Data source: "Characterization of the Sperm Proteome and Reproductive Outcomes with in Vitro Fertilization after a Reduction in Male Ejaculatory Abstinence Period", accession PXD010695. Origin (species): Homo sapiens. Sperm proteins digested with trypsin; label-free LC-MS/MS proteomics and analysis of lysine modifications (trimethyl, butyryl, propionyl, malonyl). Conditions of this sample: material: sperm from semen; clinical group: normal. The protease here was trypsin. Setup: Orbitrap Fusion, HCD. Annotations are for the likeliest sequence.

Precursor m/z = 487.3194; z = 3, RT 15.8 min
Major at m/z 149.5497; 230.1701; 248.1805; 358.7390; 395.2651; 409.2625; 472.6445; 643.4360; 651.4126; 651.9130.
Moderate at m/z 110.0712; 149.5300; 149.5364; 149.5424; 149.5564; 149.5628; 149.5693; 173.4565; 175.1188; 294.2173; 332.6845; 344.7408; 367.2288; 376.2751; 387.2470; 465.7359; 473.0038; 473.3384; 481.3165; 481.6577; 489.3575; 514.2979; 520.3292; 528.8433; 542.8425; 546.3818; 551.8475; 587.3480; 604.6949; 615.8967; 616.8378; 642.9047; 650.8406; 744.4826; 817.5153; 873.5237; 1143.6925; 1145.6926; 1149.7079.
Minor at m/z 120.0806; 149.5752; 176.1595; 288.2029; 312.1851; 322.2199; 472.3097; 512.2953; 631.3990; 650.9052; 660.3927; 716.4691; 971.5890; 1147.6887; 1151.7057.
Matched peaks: y1 +K(+229.16) at 376.2751, y2 +L at 489.3575, y3 +G at 546.3818, y4 +P at 643.4360, y4++ at 322.2199, y5 +T at 744.4826, y6 +E at 873.5237, b1++ +(+229.16)-K(+229.16) at 294.2173, b2 +E at 716.4691, b2++ at 358.7390, b3 +T at 817.5153, b3++ at 409.2625, b5 +PG at 971.5890, b6++ +L at 542.8425, parent-H2O+++ at 481.3165, tag ion at 230.1701
Candidate peptides:
* (+229.16)-K(+229.16)ETPGLK(+229.16)	almost certain
PTMs: a TMT 6/10/11-plex tag on the N-terminus, a TMT 6/10/11-plex tag on K1 and a TMT 6/10/11-plex tag on K7; Monoisotopic mass: 1458.9378 Da; Bond coverage: 6 of 6; Protein match: Long-chain-fatty-acid--CoA ligase 6 (ACSL6, Q9UKU0); Location: 216-222; Taxon: Homo sapiens; Observed mass: 1458.936 Da; Residues whose order the peaks leave open: none